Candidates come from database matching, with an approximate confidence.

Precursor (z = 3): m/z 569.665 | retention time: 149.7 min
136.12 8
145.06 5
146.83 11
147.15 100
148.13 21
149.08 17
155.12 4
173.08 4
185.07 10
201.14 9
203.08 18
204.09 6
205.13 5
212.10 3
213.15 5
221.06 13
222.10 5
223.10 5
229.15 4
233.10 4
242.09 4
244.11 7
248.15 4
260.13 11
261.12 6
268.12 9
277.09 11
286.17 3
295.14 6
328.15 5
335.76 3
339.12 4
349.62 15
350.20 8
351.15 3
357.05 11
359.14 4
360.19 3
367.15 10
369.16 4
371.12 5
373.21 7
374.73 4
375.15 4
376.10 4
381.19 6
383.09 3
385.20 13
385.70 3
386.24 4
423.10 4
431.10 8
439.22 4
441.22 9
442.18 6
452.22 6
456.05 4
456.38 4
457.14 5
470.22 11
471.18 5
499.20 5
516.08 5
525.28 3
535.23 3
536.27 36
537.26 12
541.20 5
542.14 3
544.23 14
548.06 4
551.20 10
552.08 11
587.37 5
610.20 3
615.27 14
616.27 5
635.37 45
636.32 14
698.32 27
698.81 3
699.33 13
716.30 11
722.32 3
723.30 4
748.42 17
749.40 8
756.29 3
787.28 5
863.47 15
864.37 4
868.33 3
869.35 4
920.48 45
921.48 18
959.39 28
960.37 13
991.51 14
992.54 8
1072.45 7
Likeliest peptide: YPVAIATAGDLVYLLK - 99%
Elemental formula: C82H131N17O22; Calculated mass: 1705.9655 Da; Share of listed intensity explained: 53%; Bond coverage: 12 of 15; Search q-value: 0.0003; Protein's organism: Mus musculus; Neutral mass: 1705.973 Da; Stretches of unproven order: Y1-A4
Annotation: {"y1+": 147.15, "y2+": 260.13, "y3+": 373.21, "y4+": 536.27, "y5+": 635.37, "y6+": 748.42, "y7+": 863.47, "y8+": 920.48, "y9+": 991.51, "b4+": 431.10, "b5+": 544.23, "b6+": 615.27, "b7+": 716.30, "b8+": 787.28, "b10+": 959.39, "b11+": 1072.45, "y2-H2O+": 242.09, "b7-H2O+": 698.32, "b8-H2O++": 385.20, "a2+": 233.10, "y4+ 13C": 537.26, "b6+ 13C": 616.27, "y5+ 13C": 636.32, "y6+ 13C": 749.40, "y7+ 13C": 864.37, "y8+ 13C": 921.48, "b10+ 13C": 960.37, "y9+ 13C": 992.54}

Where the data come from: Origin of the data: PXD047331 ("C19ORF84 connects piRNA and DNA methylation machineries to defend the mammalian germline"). Source organism: Mus musculus. The digestion used trypsin. Precursors were fragmented using HCD; instrument: Orbitrap Fusion Lumos. Fragment m/z values are accurate only to about 0.5.